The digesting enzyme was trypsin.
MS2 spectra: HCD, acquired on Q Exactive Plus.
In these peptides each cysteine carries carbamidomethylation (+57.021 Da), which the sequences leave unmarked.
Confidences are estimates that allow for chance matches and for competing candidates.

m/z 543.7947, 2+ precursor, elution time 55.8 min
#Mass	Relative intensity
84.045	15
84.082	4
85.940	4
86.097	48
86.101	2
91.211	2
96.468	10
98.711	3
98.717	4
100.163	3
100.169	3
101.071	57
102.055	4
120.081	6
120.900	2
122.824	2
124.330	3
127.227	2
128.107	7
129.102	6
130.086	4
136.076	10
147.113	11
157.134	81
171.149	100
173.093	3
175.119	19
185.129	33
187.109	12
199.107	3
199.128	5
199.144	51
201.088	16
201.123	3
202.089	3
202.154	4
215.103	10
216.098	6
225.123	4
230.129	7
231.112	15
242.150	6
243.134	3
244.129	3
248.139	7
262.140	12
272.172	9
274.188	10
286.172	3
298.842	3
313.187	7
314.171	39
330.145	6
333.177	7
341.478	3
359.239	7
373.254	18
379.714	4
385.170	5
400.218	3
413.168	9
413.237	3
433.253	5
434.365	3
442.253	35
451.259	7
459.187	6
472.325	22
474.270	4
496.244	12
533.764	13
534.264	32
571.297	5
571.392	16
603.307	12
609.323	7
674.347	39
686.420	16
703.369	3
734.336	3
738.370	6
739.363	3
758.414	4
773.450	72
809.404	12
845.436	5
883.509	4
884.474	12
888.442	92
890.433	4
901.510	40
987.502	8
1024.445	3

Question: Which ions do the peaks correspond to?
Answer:
y1: 175.119
y3: 359.239
y4: 474.270
y5: 603.307
y6: 674.347
y8: 888.442
y9: 987.502
b2: 199.144
b3: 314.171
b4: 413.237
a2: 171.149
a3: 286.172
immonium E-H2O: 84.045
immonium L/I: 86.097
immonium E: 102.055

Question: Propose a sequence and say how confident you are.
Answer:
  VVDVAEDAIR (confidence 99%)
Further peaks fit a co-eluting peptide: QFAEIYADK (2+, m/z 542.77): y1 147.113, y2 262.140, y3 333.177, y4 496.244, y5 609.323, y6 738.370, y7 809.404